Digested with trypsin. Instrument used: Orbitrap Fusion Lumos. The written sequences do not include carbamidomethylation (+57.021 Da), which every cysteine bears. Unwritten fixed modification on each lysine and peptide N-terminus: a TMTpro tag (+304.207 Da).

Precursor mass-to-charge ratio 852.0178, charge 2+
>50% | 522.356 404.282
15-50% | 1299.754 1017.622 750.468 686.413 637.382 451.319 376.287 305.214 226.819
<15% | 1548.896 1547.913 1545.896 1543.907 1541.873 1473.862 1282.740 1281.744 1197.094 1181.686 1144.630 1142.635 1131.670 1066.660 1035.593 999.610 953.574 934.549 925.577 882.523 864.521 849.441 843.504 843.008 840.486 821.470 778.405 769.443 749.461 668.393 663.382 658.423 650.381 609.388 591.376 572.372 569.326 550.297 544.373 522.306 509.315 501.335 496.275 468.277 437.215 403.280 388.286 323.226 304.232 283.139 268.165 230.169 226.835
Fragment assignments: y1 +K at 451.319, y2 +A at 522.356, y3 +N(deam) at 637.382, y4 +L at 750.468, y7 +PGI at 1017.622, y7++ at 509.315, y8 +N at 1131.670, y10 +PA at 1299.754, y10++ at 650.381, b1 +V at 404.282, b2 +P at 501.335, b3 +A at 572.372, b4 +N at 686.413, b6 +PG at 840.486, b7 +I at 953.574, b8 +L at 1066.660, b9 +N(deam) at 1181.686, y10-NH3 at 1282.740, a1 at 376.287, a3 at 544.373, a4 at 658.423, a7 at 925.577, prec-H2O++ at 843.008, prec-NH3++ at 843.504, internal PGI at 268.165, internal PAN at 283.139, internal PANPG at 437.215, internal PGILN(deam) at 496.275, internal PANPGI at 550.297, whole tag at 305.214
Call: VPANPGILN(deam)AK
Posterior probability: 99%
Calculated monoisotopic mass: 1702.0275 Da
Error: -3.8 ppm
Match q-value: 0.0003
From protein: Small ribosomal subunit protein bS1 (rpsA, Q6MP05)
Protein positions: 22-32
Organism: Bdellovibrio bacteriovorus
Precursor neutral mass: 1702.021 Da
Residues the ladder does not order: P5-G6